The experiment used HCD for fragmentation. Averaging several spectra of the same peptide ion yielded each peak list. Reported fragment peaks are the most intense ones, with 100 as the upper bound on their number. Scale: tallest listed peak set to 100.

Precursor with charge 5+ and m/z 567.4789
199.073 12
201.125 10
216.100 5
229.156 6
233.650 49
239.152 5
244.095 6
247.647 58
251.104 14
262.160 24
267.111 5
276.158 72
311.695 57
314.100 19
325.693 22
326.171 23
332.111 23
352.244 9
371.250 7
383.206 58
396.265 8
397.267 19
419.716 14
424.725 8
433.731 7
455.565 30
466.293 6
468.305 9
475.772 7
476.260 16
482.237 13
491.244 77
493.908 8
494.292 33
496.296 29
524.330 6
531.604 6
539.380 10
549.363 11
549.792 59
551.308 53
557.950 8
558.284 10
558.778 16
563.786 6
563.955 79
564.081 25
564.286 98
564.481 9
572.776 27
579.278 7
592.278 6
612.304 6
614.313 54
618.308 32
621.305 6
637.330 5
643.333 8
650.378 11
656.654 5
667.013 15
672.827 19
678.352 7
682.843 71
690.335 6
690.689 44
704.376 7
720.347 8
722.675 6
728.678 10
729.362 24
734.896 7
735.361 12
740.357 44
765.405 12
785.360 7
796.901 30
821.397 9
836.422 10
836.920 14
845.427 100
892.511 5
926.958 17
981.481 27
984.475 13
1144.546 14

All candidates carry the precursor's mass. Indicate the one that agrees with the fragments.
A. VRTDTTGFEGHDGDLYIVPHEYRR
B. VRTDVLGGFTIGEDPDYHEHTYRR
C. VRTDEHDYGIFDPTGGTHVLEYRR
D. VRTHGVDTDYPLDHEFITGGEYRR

Choice D (VRTHGVDTDYPLDHEFITGGEYRR). Ion types: b and y; matched: 2 for A, 3 for B, 3 for C and 34 for D.

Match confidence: 0.99
Fragment ions:
419.716: y7++
476.260: y8++
549.792: y9++
614.313: y10++
682.843: y11++
455.565: y11+++
740.357: y12++
493.908: y12+++
796.901: y13++
531.604: y13+++
845.427: y14++
563.955: y14+++
926.958: y15++
618.308: y15+++
984.475: y16++
656.654: y16+++
690.335: y17+++
728.678: y18+++
494.292: b4+
247.647: b4++
551.308: b5+
276.158: b5++
650.378: b6+
325.693: b6++
765.405: b7+
383.206: b7++
433.731: b8++
981.481: b9+
491.244: b9++
1144.546: b10+
572.776: b10++
621.305: b11++
735.361: b13++
579.278: b15+++
720.347: y6-NH3+
821.397: y7-NH3+
836.422: y14-H2O++
836.920: y14-NH3++
239.152: b2-NH3+
424.725: b8-H2O++
482.237: b9-H2O++
612.304: b11-H2O++
466.293: a4+
564.081: precursor-NH3^5
216.100: internal-TGG
244.095: internal-GGE
267.111: internal-HE
314.100: internal-DTD-H2O
326.171: internal-PLD
332.111: internal-DTD
592.278: internal-PLDHE
564.286: y14+++ 13C